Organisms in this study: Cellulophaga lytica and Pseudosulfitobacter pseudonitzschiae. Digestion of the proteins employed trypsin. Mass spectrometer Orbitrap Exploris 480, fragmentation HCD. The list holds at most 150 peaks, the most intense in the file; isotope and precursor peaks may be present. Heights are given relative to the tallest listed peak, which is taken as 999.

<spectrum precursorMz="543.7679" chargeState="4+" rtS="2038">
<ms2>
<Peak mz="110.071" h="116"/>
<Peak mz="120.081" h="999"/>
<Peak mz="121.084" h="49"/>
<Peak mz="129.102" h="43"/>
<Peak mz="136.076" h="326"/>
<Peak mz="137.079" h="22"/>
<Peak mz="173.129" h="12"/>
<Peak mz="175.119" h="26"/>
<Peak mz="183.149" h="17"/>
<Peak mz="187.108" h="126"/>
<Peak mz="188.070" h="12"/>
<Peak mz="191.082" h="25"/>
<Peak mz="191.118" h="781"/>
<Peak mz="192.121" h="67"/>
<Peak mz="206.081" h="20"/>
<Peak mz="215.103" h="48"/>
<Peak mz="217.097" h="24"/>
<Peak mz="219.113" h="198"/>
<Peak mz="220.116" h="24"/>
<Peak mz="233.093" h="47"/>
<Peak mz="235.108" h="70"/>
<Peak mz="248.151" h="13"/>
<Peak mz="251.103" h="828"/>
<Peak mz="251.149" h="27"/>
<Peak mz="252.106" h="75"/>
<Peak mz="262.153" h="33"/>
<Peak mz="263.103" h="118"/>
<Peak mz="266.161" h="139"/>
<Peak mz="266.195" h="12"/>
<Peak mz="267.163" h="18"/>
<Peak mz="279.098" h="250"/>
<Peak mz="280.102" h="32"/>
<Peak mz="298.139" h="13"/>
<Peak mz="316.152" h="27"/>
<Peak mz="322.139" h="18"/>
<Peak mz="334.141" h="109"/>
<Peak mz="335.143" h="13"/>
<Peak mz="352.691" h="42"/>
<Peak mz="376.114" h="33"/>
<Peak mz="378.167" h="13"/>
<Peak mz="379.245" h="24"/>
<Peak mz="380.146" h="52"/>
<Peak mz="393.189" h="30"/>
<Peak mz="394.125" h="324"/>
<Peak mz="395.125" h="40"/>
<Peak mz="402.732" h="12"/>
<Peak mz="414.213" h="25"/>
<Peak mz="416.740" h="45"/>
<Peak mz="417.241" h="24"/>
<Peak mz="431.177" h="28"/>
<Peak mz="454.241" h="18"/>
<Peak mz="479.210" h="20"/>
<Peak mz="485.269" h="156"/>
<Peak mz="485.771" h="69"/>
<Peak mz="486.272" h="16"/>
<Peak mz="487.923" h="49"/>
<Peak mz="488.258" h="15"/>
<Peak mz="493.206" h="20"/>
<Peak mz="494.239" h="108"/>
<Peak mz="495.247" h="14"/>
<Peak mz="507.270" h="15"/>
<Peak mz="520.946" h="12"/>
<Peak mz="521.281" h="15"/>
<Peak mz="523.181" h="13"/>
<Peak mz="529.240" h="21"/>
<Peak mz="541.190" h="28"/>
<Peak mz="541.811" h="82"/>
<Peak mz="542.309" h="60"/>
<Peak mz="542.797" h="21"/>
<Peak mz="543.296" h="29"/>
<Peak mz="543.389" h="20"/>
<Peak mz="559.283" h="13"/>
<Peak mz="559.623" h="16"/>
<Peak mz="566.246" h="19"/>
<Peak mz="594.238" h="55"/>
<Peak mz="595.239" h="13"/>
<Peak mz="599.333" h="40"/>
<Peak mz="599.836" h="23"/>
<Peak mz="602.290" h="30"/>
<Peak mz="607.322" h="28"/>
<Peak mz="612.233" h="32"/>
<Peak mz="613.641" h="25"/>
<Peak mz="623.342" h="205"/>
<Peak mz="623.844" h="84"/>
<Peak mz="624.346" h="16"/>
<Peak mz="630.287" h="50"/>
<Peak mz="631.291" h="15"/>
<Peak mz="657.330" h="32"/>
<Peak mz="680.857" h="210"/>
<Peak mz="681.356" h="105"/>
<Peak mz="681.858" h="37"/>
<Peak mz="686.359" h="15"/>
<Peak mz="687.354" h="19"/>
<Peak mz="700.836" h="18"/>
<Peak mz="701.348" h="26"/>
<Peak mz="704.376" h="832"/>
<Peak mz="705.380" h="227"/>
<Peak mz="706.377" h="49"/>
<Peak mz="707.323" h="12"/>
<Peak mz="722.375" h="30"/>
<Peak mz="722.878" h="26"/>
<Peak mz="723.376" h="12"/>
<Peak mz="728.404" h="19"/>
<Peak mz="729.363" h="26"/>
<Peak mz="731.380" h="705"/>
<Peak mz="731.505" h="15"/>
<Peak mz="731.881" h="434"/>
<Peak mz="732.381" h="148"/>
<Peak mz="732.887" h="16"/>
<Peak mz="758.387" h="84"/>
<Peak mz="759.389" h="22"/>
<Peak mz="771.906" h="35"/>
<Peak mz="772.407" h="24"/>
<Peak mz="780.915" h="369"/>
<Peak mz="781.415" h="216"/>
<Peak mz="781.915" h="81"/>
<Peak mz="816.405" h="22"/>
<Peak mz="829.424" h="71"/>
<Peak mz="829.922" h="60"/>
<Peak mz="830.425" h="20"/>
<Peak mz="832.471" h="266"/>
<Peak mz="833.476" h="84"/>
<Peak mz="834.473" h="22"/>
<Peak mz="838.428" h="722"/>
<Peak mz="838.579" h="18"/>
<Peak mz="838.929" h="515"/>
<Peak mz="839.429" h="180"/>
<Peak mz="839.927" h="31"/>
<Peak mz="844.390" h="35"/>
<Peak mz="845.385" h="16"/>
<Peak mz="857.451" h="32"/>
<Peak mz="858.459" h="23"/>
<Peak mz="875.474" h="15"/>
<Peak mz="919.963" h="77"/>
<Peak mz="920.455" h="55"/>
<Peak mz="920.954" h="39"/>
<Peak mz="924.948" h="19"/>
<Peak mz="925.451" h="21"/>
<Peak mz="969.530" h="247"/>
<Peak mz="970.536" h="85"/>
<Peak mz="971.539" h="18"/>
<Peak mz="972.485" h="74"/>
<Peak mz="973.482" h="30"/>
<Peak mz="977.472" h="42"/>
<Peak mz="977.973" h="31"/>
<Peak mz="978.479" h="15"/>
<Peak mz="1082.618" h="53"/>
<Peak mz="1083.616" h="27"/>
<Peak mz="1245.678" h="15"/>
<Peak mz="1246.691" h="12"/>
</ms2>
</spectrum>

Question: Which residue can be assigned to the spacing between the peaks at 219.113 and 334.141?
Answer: Between the peaks lies a gap of 115.028, matching aspartate (D), for which the residue mass is 115.027.

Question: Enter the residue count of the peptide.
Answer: Length: 18 residues.

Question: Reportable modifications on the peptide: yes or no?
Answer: No modification to report.

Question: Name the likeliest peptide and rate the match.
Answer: AFDYDVTDYLHKPITMSR (99%)

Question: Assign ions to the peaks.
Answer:
y1	175.12
y2	262.15
y3	393.19
y4	494.24
y5	607.32
y6	704.38
y6(2+)	352.69
y7	832.47
y7(2+)	416.74
y8	969.53
y8(2+)	485.27
y9	1082.62
y9(2+)	541.81
y10	1245.68
y10(2+)	623.34
y11(2+)	680.86
y11(3+)	454.24
y12(2+)	731.38
y12(3+)	487.92
y13(2+)	780.92
y13(3+)	520.95
y14(2+)	838.43
y14(3+)	559.28
y15(2+)	919.96
y15(3+)	613.64
y16(2+)	977.47
b2	219.11
b3	334.14
b5	612.23
y6-18	686.36
y6-17	687.35
y12-18(2+)	722.38
y13-18(2+)	771.91
y14-18(2+)	829.42
a2	191.12
int. DV-28	187.11
int. DV	215.10
int. FD-28	235.11
int. DY-28	251.10
int. LH	251.15
int. FD	263.10
int. HK	266.16
int. DY	279.10
int. DVT-18	298.14
int. DVT	316.15
int. YDV	378.17
int. LHK	379.25
int. TDY	380.15
int. DYD	394.13
int. YLH	414.21
int. DVTD	431.18
int. YDVT	479.21
int. DYLH	529.24
int. FDYD	541.19
int. YLHK	542.31
H immonium	110.07
F immonium	120.08
Y immonium	136.08
F immonium M+1	121.08
Y immonium M+1	137.08
a2 M+1	192.12
b2 M+1	220.12
int. DY-28 M+1	252.11
int. HK M+1	267.16
int. DY M+1	280.10
b3 M+1	335.14
int. DYD M+1	395.13
y7(2+) M+1	417.24
y8(2+) M+1	485.77
y8(2+) M+2	486.27
y12(3+) M+1	488.26
y13(3+) M+1	521.28
y14(3+) M+1	559.62
y10(2+) M+1	623.84
y10(2+) M+2	624.35
y11(2+) M+1	681.36
y11(2+) M+2	681.86
y6 M+1	705.38
y6 M+2	706.38
y12-18(2+) M+1	722.88
y12-18(2+) M+2	723.38
y12(2+) M+1	731.88
y12(2+) M+2	732.38
y12(2+) M+3	732.89
y13-18(2+) M+1	772.41
y13(2+) M+1	781.42
y13(2+) M+2	781.92
y14-18(2+) M+1	829.92
y14-18(2+) M+2	830.43
y7 M+1	833.48
y7 M+2	834.47
y14(2+) M+1	838.93
y14(2+) M+2	839.43
y14(2+) M+3	839.93
y8 M+1	970.54
y8 M+2	971.54
y16(2+) M+1	977.97
y16(2+) M+2	978.48
y9 M+1	1083.62
y10 M+1	1246.69

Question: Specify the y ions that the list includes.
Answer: y1, y2, y3, y4, y5, y6, y7, y8, y9, y10, y11, y12, y13, y14, y15 and y16.